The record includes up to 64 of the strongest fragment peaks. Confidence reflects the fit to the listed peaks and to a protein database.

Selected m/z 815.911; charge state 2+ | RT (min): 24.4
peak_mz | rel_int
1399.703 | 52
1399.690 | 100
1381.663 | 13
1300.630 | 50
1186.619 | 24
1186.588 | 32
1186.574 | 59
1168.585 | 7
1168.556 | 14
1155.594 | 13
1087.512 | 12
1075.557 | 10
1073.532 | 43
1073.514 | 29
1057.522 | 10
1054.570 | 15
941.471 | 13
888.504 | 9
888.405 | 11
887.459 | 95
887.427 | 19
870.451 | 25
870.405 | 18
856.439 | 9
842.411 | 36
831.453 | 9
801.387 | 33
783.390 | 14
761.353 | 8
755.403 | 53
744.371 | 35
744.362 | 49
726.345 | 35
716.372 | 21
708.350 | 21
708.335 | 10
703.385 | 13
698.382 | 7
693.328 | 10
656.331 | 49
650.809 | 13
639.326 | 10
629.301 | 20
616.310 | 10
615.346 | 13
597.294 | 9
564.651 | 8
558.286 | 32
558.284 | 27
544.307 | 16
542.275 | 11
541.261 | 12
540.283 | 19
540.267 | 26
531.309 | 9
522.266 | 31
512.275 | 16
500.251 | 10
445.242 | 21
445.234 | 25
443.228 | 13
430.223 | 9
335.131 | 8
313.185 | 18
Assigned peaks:
445.242 y5
544.307 y6
615.346 y7
887.459 y10
1073.532 y11
1186.619 y12
558.286 b6
744.371 b7
801.387 b8
888.405 b9
1087.512 b11
1186.588 b12
1300.630 b14
1399.690 b15
313.185 y3-H2O
540.283 b6-H2O
541.261 b6-NH3
726.345 b7-H2O
870.405 b9-H2O
1168.585 b12-H2O
1381.663 b15-H2O
716.372 a7
Leading candidate: GAQSTLWGSQAVGGVVN, firm
Molecular formula: C70H111N21O24; Monoisotopic mass: 1629.8111 Da; Matched intensity: 45%; Backbone bonds with an ion: 10 of 16; Source protein: TonB-dependent receptor (CC_1750, Q9A7H3); Position in protein: 149-165; Termini: one end was not made by the enzyme; Residues whose order the peaks leave open: G1-T5, V16-N17

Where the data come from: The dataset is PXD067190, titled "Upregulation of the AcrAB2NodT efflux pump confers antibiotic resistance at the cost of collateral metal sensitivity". In terms of species, the sample is from Caulobacter vibrioides. Sample conditions: material: whole cells (total protein fraction). Proteolysis: trypsin. Acquired on timsTOF Pro.